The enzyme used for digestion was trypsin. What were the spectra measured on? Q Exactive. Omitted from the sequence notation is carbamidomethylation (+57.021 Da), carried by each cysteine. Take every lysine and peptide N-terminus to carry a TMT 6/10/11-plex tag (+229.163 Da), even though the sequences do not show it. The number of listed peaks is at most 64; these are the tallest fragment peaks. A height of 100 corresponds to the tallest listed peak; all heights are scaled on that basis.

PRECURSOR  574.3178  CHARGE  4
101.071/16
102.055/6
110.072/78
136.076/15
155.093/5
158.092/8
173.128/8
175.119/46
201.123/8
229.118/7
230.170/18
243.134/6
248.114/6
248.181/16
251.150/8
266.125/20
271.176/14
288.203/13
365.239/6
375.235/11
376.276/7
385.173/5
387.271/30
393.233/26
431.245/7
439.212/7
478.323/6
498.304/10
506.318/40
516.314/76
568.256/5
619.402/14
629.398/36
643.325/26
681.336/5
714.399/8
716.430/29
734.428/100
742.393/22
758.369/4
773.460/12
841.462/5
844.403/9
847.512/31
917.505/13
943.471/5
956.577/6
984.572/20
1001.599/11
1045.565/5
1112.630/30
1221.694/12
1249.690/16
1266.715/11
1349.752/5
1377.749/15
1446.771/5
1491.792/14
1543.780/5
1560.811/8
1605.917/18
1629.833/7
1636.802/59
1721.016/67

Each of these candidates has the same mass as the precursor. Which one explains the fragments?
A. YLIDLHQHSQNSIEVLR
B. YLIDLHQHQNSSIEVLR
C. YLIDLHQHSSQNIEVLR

The answer is B, YLIDLHQHQNSSIEVLR.

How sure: near certain, 99%
Ion assignments:
175.119,y1
288.203,y2
387.271,y3
516.314,y4
629.398,y5
716.430,y6
917.505,y8
1045.565,y9
1560.811,y13
393.233,b1
506.318,b2
619.402,b3
734.428,b4
847.512,b5
984.572,b6
1112.630,b7
1249.690,b8
1377.749,b9
1491.792,b10
158.092,y1-NH3
271.176,y2-NH3
498.304,y4-H2O
365.239,a1
478.323,a2
956.577,a6
1221.694,a8
1349.752,a9
173.128,SI-CO internal
201.123,SI internal
229.118,ID internal
243.134,IE internal
251.150,LH internal
266.125,HQ internal
101.071,imm(Q)
102.055,imm(E)
110.072,imm(H)
136.076,imm(Y)
230.170,cleaved tag